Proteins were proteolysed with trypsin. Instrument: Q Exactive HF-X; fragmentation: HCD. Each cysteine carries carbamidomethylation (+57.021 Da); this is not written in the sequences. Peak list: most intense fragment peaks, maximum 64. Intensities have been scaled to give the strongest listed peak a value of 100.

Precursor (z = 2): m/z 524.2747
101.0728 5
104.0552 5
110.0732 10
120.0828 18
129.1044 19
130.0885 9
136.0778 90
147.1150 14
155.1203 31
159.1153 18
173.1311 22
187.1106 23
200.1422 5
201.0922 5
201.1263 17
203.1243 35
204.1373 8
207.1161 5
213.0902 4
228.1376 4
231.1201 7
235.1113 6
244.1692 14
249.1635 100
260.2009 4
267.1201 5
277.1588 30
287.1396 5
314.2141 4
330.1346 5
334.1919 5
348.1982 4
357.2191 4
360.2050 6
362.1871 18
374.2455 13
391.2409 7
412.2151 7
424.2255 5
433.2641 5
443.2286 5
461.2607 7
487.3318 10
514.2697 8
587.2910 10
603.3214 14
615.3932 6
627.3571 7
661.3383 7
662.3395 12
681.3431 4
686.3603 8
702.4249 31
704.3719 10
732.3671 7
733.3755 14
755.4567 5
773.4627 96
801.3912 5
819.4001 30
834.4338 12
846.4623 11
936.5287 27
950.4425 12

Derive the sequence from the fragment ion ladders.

From precursor m/z 524.2747 and charge 2+, the neutral mass comes to 1046.535 Da.

The y-ion series, read from the C-terminus, with a start of 19.018 (water plus a proton):
y1 147.1150: +128.0972 = K
y2 204.1373: +57.0223 = G
y4 424.2255: +220.0882 = tentatively G + Y, order unknown
y5 587.2910: +163.0655 = Y
y6 686.3603: +99.0693 = V
From the end of the y ladder to the whole peptide (MH+): 361.18 = an unresolved gap

Stepping through the b ions from the N-terminus, beginning from a proton (1.007):
b? 362.1871: +361.1798 = an unresolved gap
b? 461.2607: +99.0736 = V
b? 681.3431: +220.0824 = tentatively G + Y, order unknown
The last b ion falls 348.19 short of MH+ minus water, which corresponds to an unresolved gap

Joining the ladders at b 681.3431 and y 424.2255: 57.02 = G
Joining the ladders at b 681.3431 and y 204.1373: 163.07 = Y

That gives (361.1798 Da)VYGYGK; these steps do not settle the rest.

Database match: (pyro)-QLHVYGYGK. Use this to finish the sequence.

361.1798 = (pyro)-QLH (calculated 361.175)
Whole peptide: calculated 1046.519 Da, measured 1046.535.

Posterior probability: 0.99
Peak labels:
136.08	imm Y
187.11	y2-NH3
129.10	y1-H2O
362.19	b3
147.12	y1
587.29	y5
110.07	imm H
130.09	y1-NH3
204.14	y2
686.36	y6
461.26	b4
412.22	y7++
433.26	a4
424.23	y4
334.19	a3
207.12	b2-H2O
101.07	imm Q
681.34	b6
Likely also present: VMDTPDFPK, charge 2, m/z 525.26; its peaks: b2 231.12, y2 244.17, y3 391.24, y5 603.32, y6 704.37, y7 819.40, y8 950.44